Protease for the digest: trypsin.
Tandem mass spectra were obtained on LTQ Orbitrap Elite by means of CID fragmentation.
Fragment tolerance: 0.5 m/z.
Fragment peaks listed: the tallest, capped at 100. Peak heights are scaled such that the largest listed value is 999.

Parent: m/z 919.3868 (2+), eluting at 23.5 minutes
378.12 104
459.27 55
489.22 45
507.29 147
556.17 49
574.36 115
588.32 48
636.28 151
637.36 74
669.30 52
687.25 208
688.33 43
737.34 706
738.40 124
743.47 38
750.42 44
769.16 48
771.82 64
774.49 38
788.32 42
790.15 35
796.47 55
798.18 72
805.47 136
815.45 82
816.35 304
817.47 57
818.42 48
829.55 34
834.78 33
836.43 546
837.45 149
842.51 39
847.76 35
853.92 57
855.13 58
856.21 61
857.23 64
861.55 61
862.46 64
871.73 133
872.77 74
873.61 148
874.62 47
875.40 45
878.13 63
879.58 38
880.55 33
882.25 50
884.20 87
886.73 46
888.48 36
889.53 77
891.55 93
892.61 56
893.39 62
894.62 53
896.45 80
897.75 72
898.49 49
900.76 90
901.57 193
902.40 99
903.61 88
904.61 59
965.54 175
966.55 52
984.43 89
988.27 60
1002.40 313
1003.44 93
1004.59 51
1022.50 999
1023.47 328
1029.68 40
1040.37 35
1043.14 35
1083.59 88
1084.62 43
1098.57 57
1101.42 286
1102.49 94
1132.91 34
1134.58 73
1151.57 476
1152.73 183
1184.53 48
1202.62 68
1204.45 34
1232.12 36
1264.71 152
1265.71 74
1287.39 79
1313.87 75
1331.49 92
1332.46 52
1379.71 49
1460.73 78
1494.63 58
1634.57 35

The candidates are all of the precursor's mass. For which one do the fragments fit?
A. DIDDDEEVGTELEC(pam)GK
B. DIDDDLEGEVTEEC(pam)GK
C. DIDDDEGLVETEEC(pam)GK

Answer: B, DIDDDLEGEVTEEC(pam)GK. Number of matched b and y ions: 13 for A, 24 for B and 18 for C.

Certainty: 90%
Labelled peaks: 378.12 [y3]; 459.27 [b4]; 489.22 [y4-18]; 507.29 [y4]; 556.17 [b5-18]; 574.36 [b5]; 636.28 [y5]; 637.36 [y5 iso1]; 669.30 [b6-18]; 687.25 [b6]; 688.33 [b6 iso1]; 737.34 [y6]; 738.40 [y6 iso1]; 788.32 [a7]; 805.47 [y14^2+]; 816.35 [b7]; 817.47 [b7 iso1]; 836.43 [y7]; 837.45 [y7 iso1]; 965.54 [y8]; 966.55 [y8 iso1]; 984.43 [b9-18]; 1002.40 [b9]; 1003.44 [b9 iso1]; 1022.50 [y9]; 1023.47 [y9 iso1]; 1083.59 [b10-18]; 1084.62 [b10-18 iso1]; 1101.42 [b10]; 1102.49 [b10 iso1]; 1134.58 [y10-17]; 1151.57 [y10]; 1152.73 [y10 iso1]; 1184.53 [b11-18]; 1202.62 [b11]; 1264.71 [y11]; 1265.71 [y11 iso1]; 1331.49 [b12]; 1332.46 [b12 iso1]; 1379.71 [y12]; 1460.73 [b13]; 1494.63 [y13]